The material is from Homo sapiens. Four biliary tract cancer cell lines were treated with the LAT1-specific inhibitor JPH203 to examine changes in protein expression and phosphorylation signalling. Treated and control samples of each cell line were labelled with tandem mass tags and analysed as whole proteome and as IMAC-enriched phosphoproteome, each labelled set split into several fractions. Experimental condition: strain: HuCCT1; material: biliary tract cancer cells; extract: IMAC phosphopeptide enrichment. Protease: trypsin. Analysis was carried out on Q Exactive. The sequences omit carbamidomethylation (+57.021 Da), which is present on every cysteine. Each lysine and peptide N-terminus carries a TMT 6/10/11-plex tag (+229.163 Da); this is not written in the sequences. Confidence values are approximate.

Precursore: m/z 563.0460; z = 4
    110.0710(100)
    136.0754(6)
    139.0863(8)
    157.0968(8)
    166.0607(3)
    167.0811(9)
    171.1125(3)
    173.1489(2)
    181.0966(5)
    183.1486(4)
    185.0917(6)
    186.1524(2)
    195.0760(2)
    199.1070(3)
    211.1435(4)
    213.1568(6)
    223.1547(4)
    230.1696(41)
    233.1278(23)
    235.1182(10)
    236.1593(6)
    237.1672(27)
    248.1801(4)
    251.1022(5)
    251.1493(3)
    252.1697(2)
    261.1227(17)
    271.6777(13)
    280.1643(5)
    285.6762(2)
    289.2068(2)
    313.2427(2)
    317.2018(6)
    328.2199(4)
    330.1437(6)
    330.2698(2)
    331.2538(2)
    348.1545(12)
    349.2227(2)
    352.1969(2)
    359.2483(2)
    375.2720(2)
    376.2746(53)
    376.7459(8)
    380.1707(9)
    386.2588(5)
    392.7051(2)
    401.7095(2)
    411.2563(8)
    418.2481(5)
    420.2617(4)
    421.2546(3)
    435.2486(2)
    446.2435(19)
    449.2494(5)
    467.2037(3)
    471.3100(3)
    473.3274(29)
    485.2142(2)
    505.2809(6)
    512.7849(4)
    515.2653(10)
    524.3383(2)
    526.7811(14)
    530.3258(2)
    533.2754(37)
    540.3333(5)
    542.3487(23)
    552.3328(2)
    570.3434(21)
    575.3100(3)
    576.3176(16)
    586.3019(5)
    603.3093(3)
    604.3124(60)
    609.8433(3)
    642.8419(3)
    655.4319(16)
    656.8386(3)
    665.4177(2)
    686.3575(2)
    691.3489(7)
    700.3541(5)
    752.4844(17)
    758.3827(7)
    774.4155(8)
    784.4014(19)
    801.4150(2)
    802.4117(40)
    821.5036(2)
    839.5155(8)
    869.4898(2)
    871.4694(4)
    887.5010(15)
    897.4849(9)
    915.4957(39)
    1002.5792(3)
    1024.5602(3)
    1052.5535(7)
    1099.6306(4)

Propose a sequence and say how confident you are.
SESAPTLHPYSPLS(ph)PK
Chance of being right: 99%

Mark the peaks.
376.2746 -> y1 | 473.3274 -> y2 | 237.1672 -> y2^2 | 317.2018 -> b1 | 446.2435 -> b2 | 533.2754 -> b3 | 604.3124 -> b4 | 802.4117 -> b6 | 915.4957 -> b7 | 1052.5535 -> b8 | 526.7811 -> b8^2 | 575.3100 -> b9^2 | 656.8386 -> b10^2 | 700.3541 -> b11^2 | 359.2483 -> y1-NH3 | 542.3487 -> y3-H3PO4 | 271.6777 -> y3-H3PO4^2 | 655.4319 -> y4-H3PO4 | 328.2199 -> y4-H3PO4^2 | 752.4844 -> y5-H3PO4 | 376.7459 -> y5-H3PO4^2 | 839.5155 -> y6-H3PO4 | 420.2617 -> y6-H3PO4^2 | 1002.5792 -> y7-H3PO4 | 1099.6306 -> y8-H3PO4 | 515.2653 -> b3-H2O | 586.3019 -> b4-H2O | 784.4014 -> b6-H2O | 897.4849 -> b7-H2O | 691.3489 -> b11-H2O^2 | 289.2068 -> a1 | 418.2481 -> a2 | 505.2809 -> a3 | 576.3176 -> a4 | 774.4155 -> a6 | 887.5010 -> a7 | 1024.5602 -> a8 | 157.0968 -> int(SP-CO) | 167.0811 -> int(SP-H2O) | 171.1125 -> int(PT-CO) | 181.0966 -> int(PT-H2O) | 183.1486 -> int(PL-CO) | 185.0917 -> int(SP) | 199.1070 -> int(PT) | 211.1435 -> int(PL) | 223.1547 -> int(LH-CO) | 233.1278 -> int(PY-CO) | 235.1182 -> int(HP) | 251.1022 -> int(YS) | 251.1493 -> int(LH) | 261.1227 -> int(PY) | 330.1437 -> int(PYS-H2O) | 348.1545 -> int(PYS) | 352.1969 -> int(TLH) | 449.2494 -> int(PTLH) | 485.2142 -> int(HPYS) | 110.0710 -> H immonium | 136.0754 -> Y immonium | 230.1696 -> tag ion

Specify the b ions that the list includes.
b1, b2, b3, b4, b6, b7, b8, b9, b10 and b11.

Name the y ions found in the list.
y1 and y2.

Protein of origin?
RelA-associated inhibitor (PPP1R13L, Q8WUF5), residues 100 to 115.

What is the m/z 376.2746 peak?
At m/z 376.2746 the ion is y1, which denotes the last residue (K), charge 1+.